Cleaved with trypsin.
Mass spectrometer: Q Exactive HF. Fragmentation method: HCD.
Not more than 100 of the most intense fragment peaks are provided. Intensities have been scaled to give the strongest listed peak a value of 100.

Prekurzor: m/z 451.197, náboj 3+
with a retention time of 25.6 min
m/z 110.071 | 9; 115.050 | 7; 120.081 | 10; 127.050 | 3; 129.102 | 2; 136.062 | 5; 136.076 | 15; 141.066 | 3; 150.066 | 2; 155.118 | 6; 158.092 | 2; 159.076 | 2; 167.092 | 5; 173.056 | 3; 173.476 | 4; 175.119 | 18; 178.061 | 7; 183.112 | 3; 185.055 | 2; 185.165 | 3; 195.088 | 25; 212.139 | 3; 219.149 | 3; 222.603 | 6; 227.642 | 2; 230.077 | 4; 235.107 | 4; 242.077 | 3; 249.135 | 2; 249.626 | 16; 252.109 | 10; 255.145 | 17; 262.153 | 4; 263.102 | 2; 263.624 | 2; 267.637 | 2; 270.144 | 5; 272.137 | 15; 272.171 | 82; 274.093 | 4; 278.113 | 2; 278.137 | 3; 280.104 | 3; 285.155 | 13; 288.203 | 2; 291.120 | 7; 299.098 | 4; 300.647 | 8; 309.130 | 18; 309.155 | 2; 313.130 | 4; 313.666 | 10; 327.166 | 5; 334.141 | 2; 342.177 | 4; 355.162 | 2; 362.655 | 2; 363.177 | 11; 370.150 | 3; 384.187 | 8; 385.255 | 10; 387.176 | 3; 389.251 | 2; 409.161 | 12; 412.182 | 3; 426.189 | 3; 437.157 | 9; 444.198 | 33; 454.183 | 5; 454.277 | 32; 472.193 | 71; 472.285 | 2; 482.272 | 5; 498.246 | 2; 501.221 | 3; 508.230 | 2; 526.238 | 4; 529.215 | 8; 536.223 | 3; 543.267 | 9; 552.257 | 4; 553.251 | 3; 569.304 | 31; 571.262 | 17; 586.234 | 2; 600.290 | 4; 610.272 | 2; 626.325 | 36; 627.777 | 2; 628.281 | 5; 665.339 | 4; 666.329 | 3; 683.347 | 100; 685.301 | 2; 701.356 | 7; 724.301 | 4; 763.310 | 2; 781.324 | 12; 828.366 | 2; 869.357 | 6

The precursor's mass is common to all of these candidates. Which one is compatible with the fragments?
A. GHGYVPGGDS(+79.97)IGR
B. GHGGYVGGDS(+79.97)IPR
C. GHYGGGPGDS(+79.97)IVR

Candidate B. b and y ions matched: 4 for A, 15 for B and 5 for C.

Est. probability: 0.99
Peak assignments: y1+ at 175.119; y2+ at 272.171; y3+ at 385.255; y4+ at 552.257; y5++ at 334.141; y6+ at 724.301; y6++ at 362.655; y7+ at 781.324; b2+ at 195.088; b3+ at 252.109; b4+ at 309.130; b5+ at 472.193; b6+ at 571.262; b7+ at 628.281; b8+ at 685.301; y1-NH3+ at 158.092; y2-NH3+ at 255.145; y4-H3PO4+ at 454.277; y4-H3PO4++ at 227.642; y5-H3PO4+ at 569.304; y5-H3PO4++ at 285.155; y6-H3PO4+ at 626.325; y6-H3PO4++ at 313.666; y7-H3PO4+ at 683.347; y7-H2O+ at 763.310; y7-H3PO4++ at 342.177; b4-H2O+ at 291.120; b5-H2O+ at 454.183; b6-H2O+ at 553.251; b7-H2O+ at 610.272; b10-H3PO4+ at 869.357; a2+ at 167.092; a5+ at 444.198; a6+ at 543.267; a7+ at 600.290; int. GG at 115.050; int. GD at 173.056; int. GGD at 230.077; int. GGY at 278.113; H immonium at 110.071; Y immonium at 136.076